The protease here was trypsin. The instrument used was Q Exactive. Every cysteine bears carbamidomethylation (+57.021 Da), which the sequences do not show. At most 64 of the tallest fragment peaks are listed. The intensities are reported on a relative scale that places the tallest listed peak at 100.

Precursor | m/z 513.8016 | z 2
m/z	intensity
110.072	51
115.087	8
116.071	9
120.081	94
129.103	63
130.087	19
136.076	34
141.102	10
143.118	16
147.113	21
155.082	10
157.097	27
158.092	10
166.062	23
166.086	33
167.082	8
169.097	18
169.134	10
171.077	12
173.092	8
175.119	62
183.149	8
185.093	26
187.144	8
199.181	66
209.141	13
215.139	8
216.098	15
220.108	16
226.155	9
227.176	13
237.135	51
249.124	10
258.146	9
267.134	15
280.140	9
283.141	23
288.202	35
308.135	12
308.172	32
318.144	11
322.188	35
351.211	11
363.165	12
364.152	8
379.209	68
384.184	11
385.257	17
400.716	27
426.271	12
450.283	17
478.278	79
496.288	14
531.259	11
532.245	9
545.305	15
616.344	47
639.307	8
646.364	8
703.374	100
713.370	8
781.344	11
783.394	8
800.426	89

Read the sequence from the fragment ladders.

Neutral mass 1025.589 Da (precursor m/z 513.8016, 2+).

y series read C-terminus first; origin at water plus a proton (19.018):
y1 175.119: +156.101 = R
y2 288.202: +113.083 = L/I
y4 545.305: +257.103 = possibly A + W, or C(+57.02) + P, or E + Q (order not shown)
y5 616.344: +71.039 = A
y6 703.374: +87.030 = S
y7 800.426: +97.052 = P
Delta (MH+ - last y): 226.17 = perhaps L/I + L/I

From these steps alone: [gap 226.17]PSA[gap 257.103]LR. Leu and Ile weigh the same, so both are written L.

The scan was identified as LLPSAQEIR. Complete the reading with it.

226.17: LL, 226.168 by calculation
257.103: QE, 257.101 by calculation
The whole peptide comes to 1025.587 Da, against 1025.589 measured.

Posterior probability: 99%
Assignments: 175.12 is y1+ | 288.20 is y2+ | 545.31 is y4+ | 616.34 is y5+ | 703.37 is y6+ | 800.43 is y7+ | 400.72 is y7++ | 227.18 is b2+ | 158.09 is y1-NH3+ | 783.39 is y7-NH3+ | 199.18 is a2+